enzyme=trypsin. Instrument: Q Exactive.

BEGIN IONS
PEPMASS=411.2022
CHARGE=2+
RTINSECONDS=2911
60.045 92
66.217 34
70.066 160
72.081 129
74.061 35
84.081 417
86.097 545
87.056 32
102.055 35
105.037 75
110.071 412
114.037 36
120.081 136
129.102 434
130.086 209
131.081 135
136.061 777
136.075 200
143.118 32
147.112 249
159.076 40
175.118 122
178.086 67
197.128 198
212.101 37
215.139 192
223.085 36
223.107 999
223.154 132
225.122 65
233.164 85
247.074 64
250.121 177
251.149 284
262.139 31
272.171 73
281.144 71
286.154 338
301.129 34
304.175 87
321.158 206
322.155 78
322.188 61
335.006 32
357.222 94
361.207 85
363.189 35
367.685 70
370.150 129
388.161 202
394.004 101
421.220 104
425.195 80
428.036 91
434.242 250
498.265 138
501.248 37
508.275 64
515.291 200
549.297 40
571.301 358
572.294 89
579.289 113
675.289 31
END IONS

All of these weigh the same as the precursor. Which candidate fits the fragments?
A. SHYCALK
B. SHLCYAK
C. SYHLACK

C. b and y ions matched: 5 for A, 3 for B and 10 for C.

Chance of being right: 99%
Fragment assignments: [(147.11, "y1+"), (250.12, "y2+"), (321.16, "y3+"), (434.24, "y4+"), (571.30, "y5+"), (286.15, "y5++"), (367.69, "y6++"), (388.16, "b3+"), (501.25, "b4+"), (675.29, "b6+"), (129.10, "y1-H2O+"), (130.09, "y1-NH3+"), (370.15, "b3-H2O+"), (60.05, "a1+"), (223.11, "a2+"), (223.15, "int(HL-CO)"), (251.15, "int(HL)"), (301.13, "int(YH)"), (322.19, "int(HLA)"), (425.20, "int(HLAC)"), (84.08, "immonium K-NH3"), (86.10, "immonium L/I"), (110.07, "immonium H"), (136.08, "immonium Y")]